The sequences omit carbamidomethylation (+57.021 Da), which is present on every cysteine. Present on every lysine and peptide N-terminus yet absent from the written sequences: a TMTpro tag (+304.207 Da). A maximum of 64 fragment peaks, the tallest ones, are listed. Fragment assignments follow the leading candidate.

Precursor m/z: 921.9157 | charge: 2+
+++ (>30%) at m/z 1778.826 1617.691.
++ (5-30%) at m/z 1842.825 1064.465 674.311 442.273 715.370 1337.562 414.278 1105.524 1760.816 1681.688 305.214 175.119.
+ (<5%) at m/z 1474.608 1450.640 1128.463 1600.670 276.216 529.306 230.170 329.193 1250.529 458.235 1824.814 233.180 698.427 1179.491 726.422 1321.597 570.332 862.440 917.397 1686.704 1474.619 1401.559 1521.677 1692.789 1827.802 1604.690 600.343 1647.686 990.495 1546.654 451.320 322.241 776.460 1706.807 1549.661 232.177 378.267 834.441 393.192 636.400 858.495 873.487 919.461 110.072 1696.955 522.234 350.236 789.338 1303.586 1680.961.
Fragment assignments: 175.119 y1; 393.192 y3; 522.234 y4; 1128.463 y10; 1401.559 y13; 442.273 b1; 529.306 b2; 600.343 b3; 715.370 b4; 862.440 b5; 919.461 b6; 990.495 b7; 1105.524 b8; 1321.597 b10; 1450.640 b11; 1521.677 b12; 329.193 y3-64; 458.235 y4-64; 674.311 y6-64; 789.338 y7-64; 917.397 y9-64; 1064.465 y10-64; 1179.491 y11-64; 1250.529 y12-64; 1337.562 y13-64; 1303.586 b10-18; 414.278 a1; 834.441 a5; 1842.825 prec; 110.072 Imm-H; 305.214 cleaved tag
Rank 1: HSADFGADSQ(+0.98)EAM(+15.99)R, confident, 98%
Modifications: deamidation on Q10 and oxidation on M13; Formula: C69[13C]7H116N20[15N]2O29S; Share of listed intensity explained: 44%; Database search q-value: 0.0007; From protein: Myoglobin (MB, A0A9F2N9H4); Protein positions: 120-133; Taxon: Python bivittatus; Observed mass: 1841.817 Da

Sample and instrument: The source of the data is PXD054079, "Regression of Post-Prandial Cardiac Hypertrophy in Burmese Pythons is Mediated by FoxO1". Sample origin: Python bivittatus. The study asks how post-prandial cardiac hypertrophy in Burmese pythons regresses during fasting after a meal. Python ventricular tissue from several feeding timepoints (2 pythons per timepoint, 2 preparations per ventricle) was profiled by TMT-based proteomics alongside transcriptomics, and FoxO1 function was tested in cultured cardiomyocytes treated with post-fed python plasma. Experimental condition: material: heart ventricle tissue; mixed: pooled feeding timepoints (TMT multiplex). Enzyme: trypsin. Analysis was carried out on Q Exactive HF-X. Fragments with a clear isotope pattern were recalculated as singly charged ions.